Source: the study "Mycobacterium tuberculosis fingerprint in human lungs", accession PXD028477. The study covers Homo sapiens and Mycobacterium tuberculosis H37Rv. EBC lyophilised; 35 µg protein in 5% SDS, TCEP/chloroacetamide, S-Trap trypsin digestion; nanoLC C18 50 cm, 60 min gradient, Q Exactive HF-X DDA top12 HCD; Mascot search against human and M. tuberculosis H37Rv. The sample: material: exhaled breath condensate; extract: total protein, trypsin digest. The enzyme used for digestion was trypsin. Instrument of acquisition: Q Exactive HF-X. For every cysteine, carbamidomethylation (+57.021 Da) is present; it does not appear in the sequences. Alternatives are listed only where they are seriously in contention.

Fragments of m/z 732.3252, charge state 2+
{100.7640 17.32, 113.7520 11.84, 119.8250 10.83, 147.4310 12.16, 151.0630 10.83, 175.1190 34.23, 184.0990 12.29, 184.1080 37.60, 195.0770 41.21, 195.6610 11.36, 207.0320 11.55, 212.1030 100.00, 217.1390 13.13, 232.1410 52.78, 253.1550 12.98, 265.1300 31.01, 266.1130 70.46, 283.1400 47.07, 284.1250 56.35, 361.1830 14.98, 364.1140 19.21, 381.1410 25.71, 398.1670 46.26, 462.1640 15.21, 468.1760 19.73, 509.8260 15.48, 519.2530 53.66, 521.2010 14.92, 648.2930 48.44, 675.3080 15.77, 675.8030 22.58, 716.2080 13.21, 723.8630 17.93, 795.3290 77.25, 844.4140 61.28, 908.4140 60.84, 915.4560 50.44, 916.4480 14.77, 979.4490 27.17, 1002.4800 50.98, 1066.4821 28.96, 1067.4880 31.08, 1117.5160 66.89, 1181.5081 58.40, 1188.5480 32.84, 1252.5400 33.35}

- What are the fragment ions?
  y1 +R 175.1190
y2 +G 232.1410
y3 +E 361.1830
y5 +SA 519.2530
y6 +E 648.2930
y7 +M(+15.99) 795.3290
y8 +L 908.4140
y9 +A 979.4490
y10 +S 1066.4821
y11 +D 1181.5081
y12 +A 1252.5400
y13^2+ +P 675.3080
b2 +NP 212.1030
b3 +A 283.1400
b4 +D 398.1670
y8-CH4SO 844.4140
y9-CH4SO 915.4560
y10-CH4SO 1002.4800
y11-CH4SO 1117.5160
y12-CH4SO 1188.5480
b2-NH3 195.0770
b3-H2O 265.1300
b3-NH3 266.1130
b4-NH3 381.1410
b5-NH3 468.1760
a2 184.1080
int(PAD) 284.1250
y10 M+1 1067.4880

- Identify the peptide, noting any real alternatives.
  1. NPADSALM(+15.99)ESAEGR (prob. 99%)

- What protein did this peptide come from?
  N-acetylmuramoyl-L-alanine amidase Rv3717 (Rv3717, I6Y4D2, Mycobacterium tuberculosis), residues 206 to 219.